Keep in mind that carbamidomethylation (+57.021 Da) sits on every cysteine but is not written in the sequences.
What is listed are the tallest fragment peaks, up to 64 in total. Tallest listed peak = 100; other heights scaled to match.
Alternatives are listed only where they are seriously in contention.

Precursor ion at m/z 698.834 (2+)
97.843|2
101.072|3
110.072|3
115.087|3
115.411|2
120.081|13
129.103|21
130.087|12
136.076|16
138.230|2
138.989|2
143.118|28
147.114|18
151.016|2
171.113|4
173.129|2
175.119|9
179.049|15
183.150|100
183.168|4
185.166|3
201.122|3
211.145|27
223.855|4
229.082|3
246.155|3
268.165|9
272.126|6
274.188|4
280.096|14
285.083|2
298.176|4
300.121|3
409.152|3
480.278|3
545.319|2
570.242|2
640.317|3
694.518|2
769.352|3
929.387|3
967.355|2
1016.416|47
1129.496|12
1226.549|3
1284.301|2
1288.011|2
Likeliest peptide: GLPISCECGYIK
Conf.: high, 99%
Runners-up: none
Modified residues: only the fixed ones | Chemical formula: C60H97N15O19S2 | Theoretical neutral mass: 1395.6527 Da | Bond coverage: 8 of 11 | From protein: CENP-V/GFA domain-containing protein (SMACR_01049, A0A8S8ZWY5) | Order taken from the database: G1-L2, G9-I11
Fragment annotation: 129.103 y(1)-H2O | 130.087 y(1)-NH3 | 136.076 Imm-Y | 143.118 a(2) | 147.114 y(1) | 171.113 b(2) | 268.165 b(3) | 298.176 int PIS | 480.278 y(4) | 640.317 y(5) | 769.352 y(6) | 929.387 y(7) | 1016.416 y(8) | 1129.496 y(9) | 1226.549 y(10)

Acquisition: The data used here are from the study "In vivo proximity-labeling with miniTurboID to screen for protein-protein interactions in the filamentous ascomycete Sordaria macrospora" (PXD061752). Species of origin: Sordaria macrospora. Recorded for this sample: material: mycelium, biotin affinity-enriched proteins; medium: Biomalt maize medium. Protease: trypsin. The spectra were recorded on Q Exactive HF. Charge deconvolution was applied to those fragments whose charge was readable.